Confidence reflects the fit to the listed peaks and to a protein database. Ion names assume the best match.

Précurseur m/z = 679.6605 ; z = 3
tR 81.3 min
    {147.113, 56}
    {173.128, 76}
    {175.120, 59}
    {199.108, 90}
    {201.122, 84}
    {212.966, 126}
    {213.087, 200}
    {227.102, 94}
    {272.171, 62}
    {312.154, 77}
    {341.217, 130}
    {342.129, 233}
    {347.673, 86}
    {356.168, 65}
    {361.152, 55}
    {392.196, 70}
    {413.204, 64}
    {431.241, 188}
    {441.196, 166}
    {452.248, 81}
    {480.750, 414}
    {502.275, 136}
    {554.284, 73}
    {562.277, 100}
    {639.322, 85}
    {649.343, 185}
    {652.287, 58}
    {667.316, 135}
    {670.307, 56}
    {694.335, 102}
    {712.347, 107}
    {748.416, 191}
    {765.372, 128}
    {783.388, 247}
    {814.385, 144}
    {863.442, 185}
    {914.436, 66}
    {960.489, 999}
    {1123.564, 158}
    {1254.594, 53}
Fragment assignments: 147.113: y1 | 431.241: y3 | 502.275: y4 | 649.343: y5 | 748.416: y6 | 863.442: y7 | 960.489: y8 | 480.750: y8(2+) | 1123.564: y9 | 562.277: y9(2+) | 1254.594: y10 | 227.102: b2 | 342.129: b3 | 441.196: b4 | 554.284: b5 | 712.347: b7 | 783.388: b8 | 914.436: b9 | 694.335: b7-H2O | 765.372: b8-H2O | 199.108: a2 | 413.204: a4 | 173.128: int. LS-CO | 201.122: int. LS | 213.087: int. PD | 312.154: int. PDV | 356.168: int. FAH | 361.152: int. SAAM | 667.316: int. PDVFAH
Candidate: PEDVLSAAMYPDVFAHFK
ID confidence: firm, 99%
Elemental formula: C95H137N21O27S
Monoisotopic mass: 2035.9713 Da
Bond coverage: 14 of 17
Protein: Pyruvate carboxylase, mitochondrial (PC, Q29RK2)
Protein's organism: Bos taurus
Precursor neutral mass: 2035.960 Da
Stretches of unproven order: P1-E2, S6-A7, H16-F17

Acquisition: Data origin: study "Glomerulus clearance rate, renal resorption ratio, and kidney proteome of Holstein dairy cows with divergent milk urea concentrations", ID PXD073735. The sample material stems from Bos taurus. Recorded for this sample: strain: German Holstein; material: kidney cortex and medulla; medium: total mixed ration, 15% crude protein. Proteins were cut into peptides with trypsin. The instrument used was Q Exactive HF.